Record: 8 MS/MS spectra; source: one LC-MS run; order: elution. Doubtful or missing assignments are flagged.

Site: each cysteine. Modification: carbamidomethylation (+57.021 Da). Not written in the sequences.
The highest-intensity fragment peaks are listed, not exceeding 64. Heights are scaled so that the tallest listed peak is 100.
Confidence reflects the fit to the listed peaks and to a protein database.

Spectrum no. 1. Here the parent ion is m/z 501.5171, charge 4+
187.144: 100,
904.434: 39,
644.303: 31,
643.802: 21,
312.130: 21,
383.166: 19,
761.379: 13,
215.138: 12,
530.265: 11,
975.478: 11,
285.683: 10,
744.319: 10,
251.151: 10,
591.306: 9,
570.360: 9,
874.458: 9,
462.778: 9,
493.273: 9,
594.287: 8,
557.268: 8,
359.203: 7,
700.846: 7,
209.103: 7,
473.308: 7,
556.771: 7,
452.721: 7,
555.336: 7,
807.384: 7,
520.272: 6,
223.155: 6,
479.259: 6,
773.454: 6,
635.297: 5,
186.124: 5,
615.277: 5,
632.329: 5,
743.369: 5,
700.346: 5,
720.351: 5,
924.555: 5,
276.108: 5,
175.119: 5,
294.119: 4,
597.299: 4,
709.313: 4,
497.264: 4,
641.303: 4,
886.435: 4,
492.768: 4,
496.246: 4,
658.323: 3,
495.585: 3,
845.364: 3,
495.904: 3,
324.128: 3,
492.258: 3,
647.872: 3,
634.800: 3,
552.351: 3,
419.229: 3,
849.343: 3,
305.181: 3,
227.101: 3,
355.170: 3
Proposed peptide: HLLDDDGQGKPEKPPTKK (good, 90%)
Fragment annotation: 223.155 is a(2); 251.151 is b(2); 285.683 is y(5)^2+; 462.778 is y(8)^2+; 473.308 is y(4); 479.259 is b(4); 497.264 is precursor-NH3^4+; 552.351 is y(5)-H2O; 555.336 is y(10)^2+; 570.360 is y(5); 594.287 is b(5); 644.303 is b(12)-H2O^2+; 647.872 is y(12)^2+; 709.313 is b(6); 924.555 is y(8)
Probable second peptide in the scan: TLSSHAPSEATNSAK/3 at m/z 500.91, with 215.138 is b(2); 305.181 is y(3); 520.272 is y(5); 591.306 is y(6); 597.299 is b(6); 720.351 is y(7); 807.384 is y(8); 904.434 is y(9); 975.478 is y(10)

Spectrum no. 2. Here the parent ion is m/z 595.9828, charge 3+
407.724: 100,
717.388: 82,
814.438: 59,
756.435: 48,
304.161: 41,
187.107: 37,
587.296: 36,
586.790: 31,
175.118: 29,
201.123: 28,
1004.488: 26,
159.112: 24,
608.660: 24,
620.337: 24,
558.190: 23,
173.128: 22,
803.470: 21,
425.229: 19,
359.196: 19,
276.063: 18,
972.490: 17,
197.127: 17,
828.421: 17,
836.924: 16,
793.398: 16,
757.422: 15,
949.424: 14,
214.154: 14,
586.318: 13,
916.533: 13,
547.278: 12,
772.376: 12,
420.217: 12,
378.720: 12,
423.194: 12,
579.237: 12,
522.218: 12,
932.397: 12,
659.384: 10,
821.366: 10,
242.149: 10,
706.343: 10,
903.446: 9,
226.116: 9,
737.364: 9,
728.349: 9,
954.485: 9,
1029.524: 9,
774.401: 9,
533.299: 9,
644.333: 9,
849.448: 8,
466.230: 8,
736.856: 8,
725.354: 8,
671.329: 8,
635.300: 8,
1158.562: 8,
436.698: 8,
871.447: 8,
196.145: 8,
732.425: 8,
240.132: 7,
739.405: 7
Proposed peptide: LSLADKENTPPSLSGTR (firm, 99%)
Fragment annotation: 173.128 is a(2); 175.118 is y(1); 201.123 is b(2); 359.196 is y(7)^2+; 407.724 is y(8)^2+; 420.217 is y(4); 533.299 is y(5); 620.337 is y(6); 717.388 is y(7); 728.349 is y(14)-NH3^2+; 736.856 is y(14)^2+; 739.405 is b(7)-H2O; 793.398 is y(15)^2+; 814.438 is y(8); 828.421 is y(16)-NH3^2+; 836.924 is y(16)^2+; 871.447 is b(8); 954.485 is b(9)-H2O; 972.490 is b(9); 1029.524 is y(10); 1158.562 is y(11)
Probable second peptide in the scan: QIQDAIDMEK/2 at m/z 595.79, with 242.149 is b(2); 522.218 is y(4); 635.300 is y(5); 706.343 is y(6); 821.366 is y(7); 949.424 is y(8)

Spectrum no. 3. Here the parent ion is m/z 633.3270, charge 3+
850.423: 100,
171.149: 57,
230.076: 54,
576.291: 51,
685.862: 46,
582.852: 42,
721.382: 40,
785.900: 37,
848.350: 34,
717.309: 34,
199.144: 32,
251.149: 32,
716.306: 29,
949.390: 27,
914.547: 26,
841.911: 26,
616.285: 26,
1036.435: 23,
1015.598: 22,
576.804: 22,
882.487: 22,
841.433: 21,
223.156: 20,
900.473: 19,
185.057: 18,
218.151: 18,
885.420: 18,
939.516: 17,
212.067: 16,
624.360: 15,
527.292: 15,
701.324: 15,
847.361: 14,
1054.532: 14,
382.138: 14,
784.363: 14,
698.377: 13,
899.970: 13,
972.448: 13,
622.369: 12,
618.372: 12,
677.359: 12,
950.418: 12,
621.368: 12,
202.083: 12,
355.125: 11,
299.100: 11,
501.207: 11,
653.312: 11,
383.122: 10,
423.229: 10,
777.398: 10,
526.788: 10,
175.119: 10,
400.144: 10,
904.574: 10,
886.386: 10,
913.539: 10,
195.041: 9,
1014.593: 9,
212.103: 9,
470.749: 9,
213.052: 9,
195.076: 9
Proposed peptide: VVEEAPSIFLDHETRR (good, 90%)
Fragment annotation: 171.149 is a(2); 175.119 is y(1); 199.144 is b(2); 382.138 is DHE internal; 685.862 is y(11)^2+; 698.377 is y(5); 721.382 is y(12)^2+; 785.900 is y(13)^2+; 841.911 is y(14)-NH3^2+; 850.423 is y(14)^2+

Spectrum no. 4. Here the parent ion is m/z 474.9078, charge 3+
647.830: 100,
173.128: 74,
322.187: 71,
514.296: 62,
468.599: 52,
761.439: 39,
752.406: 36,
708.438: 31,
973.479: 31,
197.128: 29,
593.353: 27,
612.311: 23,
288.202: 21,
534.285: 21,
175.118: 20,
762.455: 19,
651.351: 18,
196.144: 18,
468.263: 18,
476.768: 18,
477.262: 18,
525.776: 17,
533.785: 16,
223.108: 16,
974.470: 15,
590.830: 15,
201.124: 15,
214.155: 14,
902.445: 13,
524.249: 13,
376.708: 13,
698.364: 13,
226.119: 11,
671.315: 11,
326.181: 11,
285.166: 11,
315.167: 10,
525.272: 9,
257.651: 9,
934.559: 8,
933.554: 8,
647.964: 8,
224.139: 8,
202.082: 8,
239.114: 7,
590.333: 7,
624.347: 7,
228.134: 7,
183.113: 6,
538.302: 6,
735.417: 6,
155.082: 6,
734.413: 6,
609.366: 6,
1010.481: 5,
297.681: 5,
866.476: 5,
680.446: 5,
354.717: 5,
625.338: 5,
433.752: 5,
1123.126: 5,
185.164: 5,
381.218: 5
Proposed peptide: GAAGRPLEFSDFR (firm, 99%)
Fragment annotation: 175.118 is y(1); 239.114 is b(4)-H2O; 285.166 is AGR internal; 322.187 is y(2); 376.708 is b(8)^2+; 524.249 is y(4); 612.311 is y(10)^2+; 647.830 is y(11)^2+; 671.315 is y(5); 752.406 is b(8)

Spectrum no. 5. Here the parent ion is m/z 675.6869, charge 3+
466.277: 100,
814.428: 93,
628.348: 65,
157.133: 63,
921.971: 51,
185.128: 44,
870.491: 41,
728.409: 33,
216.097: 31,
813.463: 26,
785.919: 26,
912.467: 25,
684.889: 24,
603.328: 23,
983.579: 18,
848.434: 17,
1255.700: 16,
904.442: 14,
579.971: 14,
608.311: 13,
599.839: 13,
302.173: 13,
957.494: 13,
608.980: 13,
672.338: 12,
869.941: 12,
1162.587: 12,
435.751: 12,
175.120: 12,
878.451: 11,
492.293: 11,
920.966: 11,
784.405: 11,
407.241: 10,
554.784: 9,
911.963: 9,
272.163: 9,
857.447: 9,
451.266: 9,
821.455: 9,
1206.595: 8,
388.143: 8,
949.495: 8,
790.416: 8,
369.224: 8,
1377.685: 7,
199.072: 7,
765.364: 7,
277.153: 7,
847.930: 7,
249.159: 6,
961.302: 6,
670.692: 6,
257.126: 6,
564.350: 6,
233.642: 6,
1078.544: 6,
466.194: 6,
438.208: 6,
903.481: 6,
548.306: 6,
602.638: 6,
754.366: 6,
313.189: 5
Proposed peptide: ALQQQLHQEQEQLYLR (firm, 99%)
Fragment annotation: 157.133 is a(2); 175.120 is y(1); 185.128 is b(2); 313.189 is b(3); 451.266 is y(3); 564.350 is y(4); 672.338 is y(10)^2+; 784.405 is y(12)-NH3^2+; 821.455 is y(6); 847.930 is y(13)-H2O^2+; 848.434 is y(13)-NH3^2+; 911.963 is y(14)-H2O^2+; 912.467 is y(14)-NH3^2+; 920.966 is y(14)^2+; 949.495 is y(7); 1078.544 is y(8); 1206.595 is y(9)
Probable second peptide in the scan: LASQGDSIGSQLGPIHPPPR/3 at m/z 676.36, with 369.224 is y(3); 466.277 is y(4); 870.491 is y(8); 983.579 is y(9)

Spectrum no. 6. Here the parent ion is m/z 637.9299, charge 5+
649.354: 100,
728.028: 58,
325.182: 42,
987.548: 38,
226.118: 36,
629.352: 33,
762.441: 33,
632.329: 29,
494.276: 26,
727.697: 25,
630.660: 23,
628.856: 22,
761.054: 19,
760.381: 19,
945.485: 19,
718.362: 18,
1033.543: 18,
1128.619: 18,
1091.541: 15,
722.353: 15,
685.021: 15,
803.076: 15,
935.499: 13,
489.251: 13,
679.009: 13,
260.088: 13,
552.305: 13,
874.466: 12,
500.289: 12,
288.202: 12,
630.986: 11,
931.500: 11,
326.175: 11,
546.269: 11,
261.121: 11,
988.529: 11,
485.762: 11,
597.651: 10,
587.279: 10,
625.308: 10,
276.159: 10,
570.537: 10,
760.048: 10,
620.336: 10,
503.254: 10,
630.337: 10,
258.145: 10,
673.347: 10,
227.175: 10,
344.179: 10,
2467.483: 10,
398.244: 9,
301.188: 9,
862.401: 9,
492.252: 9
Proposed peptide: QPALGHPGQRPDKEPNLAYEPQLPYIEK (tentative, 60%); or another sequence or form (tentative, 40%)
Fragment annotation: 226.118 is b(2); 258.145 is y(2)-H2O; 276.159 is y(2); 325.182 is y(5)^2+; 485.762 is y(8)-NH3^2+; 494.276 is y(8)^2+; 552.305 is y(4); 632.329 is y(5)-NH3; 649.354 is y(5); 762.441 is y(6); 945.485 is b(18)-NH3^2+; 987.548 is y(8); 1091.541 is b(20)-NH3^2+

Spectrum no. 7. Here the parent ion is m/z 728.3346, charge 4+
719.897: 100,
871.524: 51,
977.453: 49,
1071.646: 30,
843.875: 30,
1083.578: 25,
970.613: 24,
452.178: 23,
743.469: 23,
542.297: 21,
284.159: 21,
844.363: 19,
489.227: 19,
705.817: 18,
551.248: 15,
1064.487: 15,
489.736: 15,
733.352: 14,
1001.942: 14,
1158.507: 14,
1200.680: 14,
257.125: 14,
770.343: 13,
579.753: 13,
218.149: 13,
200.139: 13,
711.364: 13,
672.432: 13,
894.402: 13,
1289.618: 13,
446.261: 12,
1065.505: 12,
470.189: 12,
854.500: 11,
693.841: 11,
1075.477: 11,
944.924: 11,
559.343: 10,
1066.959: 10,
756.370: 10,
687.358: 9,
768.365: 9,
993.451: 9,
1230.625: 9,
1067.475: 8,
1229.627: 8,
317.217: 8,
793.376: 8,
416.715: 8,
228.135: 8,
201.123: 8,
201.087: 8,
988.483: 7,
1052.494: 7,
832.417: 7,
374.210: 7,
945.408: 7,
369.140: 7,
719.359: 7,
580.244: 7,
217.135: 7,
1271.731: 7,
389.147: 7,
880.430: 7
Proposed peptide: STLMNTLFNTTFETEEASHHEESVR (good, 90%)
Fragment annotation: 284.159 is b(3)-H2O; 705.817 is y(12)^2+; 756.370 is y(6); 770.343 is y(13)^2+; 843.875 is y(14)^2+; 894.402 is y(15)^2+; 944.924 is y(16)^2+; 993.451 is y(17)-NH3^2+; 1001.942 is y(17)^2+; 1066.959 is y(18)-NH3^2+; 1075.477 is y(18)^2+

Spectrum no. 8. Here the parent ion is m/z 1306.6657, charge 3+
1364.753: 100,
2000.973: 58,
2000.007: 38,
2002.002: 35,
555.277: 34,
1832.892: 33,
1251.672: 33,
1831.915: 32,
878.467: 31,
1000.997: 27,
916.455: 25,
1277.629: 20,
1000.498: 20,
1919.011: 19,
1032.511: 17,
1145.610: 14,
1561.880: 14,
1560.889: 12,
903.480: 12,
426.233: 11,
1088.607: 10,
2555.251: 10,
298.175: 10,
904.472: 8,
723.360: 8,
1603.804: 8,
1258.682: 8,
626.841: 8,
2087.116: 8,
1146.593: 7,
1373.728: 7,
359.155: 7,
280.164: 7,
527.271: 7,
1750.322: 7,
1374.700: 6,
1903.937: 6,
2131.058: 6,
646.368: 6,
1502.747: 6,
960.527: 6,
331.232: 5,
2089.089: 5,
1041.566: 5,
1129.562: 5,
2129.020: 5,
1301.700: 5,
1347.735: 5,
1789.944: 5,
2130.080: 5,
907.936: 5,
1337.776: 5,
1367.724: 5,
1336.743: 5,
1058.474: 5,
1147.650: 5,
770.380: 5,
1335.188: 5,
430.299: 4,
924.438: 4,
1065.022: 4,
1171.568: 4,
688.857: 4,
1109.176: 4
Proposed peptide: LTLLHNGEPLYIPVTQEPAPMTEDLLEEQSEVLAK (firm, 99%)
Fragment annotation: 280.164 is PVT-H2O internal; 298.175 is PVT internal; 331.232 is y(3); 359.155 is TQE internal; 426.233 is PVTQ internal; 430.299 is y(4); 555.277 is PVTQE internal; 646.368 is y(6); 878.467 is b(8); 903.480 is y(8); 907.936 is y(16)-NH3^2+; 916.455 is y(16)^2+; 1000.498 is y(18)^2+; 1000.997 is y(18)^2+ iso1; 1032.511 is y(9); 1065.022 is y(19)^2+; 1088.607 is b(10); 1145.610 is y(10); 1251.672 is b(11); 1258.682 is y(11); 1277.629 is y(23)^2+; 1347.735 is b(12)-NH3; 1364.753 is b(12); 1373.728 is y(12); 1502.747 is y(13); 1560.889 is b(14); 1561.880 is b(14) iso1; 1603.804 is y(14); 1831.915 is y(16); 1919.011 is b(17); 2000.007 is y(18); 2087.116 is b(19); 2129.020 is y(19)

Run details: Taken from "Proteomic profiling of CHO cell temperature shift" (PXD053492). The sample analysed here came from Cricetulus griseus. Conditions of this sample: strain: CHO-K1 (monoclonal antibody producing); material: cells; medium: SFM-II; treatment: 37 °C (no shift). Cleaved with trypsin. Instrument = Orbitrap Eclipse; fragmentation = HCD.